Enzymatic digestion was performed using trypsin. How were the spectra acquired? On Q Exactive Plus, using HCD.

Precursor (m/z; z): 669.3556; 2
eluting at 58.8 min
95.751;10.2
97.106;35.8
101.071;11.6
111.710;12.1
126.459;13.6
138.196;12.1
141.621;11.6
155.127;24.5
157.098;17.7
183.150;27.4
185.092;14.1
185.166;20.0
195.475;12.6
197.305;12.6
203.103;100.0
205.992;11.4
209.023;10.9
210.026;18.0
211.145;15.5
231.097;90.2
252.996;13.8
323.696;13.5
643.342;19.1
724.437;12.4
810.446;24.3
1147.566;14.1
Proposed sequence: TESPLENVAELK(+8) (about even)
Precursor neutral mass: 1336.697 Da
Peak assignments: 155.13: y1+, 157.10: int(SP-CO), 183.15: int(PL-CO), 185.09: int(SP), 203.10: a2+, 211.15: int(PL), 231.10: b2+, 810.45: y7+